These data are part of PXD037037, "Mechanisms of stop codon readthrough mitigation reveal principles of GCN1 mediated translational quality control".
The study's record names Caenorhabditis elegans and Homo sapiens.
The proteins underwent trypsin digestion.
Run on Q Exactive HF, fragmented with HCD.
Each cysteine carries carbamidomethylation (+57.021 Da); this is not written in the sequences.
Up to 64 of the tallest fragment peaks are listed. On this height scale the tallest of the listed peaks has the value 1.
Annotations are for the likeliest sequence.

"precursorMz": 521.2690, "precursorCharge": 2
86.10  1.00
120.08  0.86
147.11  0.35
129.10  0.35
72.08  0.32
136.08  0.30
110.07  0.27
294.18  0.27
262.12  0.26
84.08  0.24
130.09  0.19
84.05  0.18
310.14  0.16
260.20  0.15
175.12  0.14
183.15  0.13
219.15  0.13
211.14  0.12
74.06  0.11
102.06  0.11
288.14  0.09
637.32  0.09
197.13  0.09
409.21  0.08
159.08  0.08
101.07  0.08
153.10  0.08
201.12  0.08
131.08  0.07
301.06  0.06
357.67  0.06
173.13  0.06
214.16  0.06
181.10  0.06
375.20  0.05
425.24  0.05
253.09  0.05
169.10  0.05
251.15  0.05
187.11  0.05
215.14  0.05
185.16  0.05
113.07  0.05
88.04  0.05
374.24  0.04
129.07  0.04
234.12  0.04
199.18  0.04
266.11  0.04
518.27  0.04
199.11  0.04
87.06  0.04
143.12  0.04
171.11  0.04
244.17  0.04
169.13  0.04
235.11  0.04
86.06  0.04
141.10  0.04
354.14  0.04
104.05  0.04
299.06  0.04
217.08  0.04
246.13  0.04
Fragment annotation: 86.10 Imm-L/I, 120.08 Imm-F, 147.11 y1, 129.10 y1-H2O, 72.08 Imm-V, 294.18 y2, 84.08 Imm-K-NH3, 130.09 y1-NH3, 74.06 Imm-T, 288.14 b3-H2O, 637.32 y5, 409.21 y3, 159.08 b2, 131.08 a2, 88.04 Imm-D
Interpretation: GTFVLDN[+0.9840]FK
Certainty: 0.98
Modified residues: deamidation on N7; Monoisotopic mass: 1040.5179 Da; Precursor mass error: +5.4 ppm; Matched intensity: 52%; Bonds covered: 5 of 8; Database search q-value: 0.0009; From protein: Probable elongation factor 1-gamma (eef-1G, P54412); Protein's organism: Caenorhabditis elegans; Residues whose order the peaks leave open: G1-T2, F3-V4, L5-D6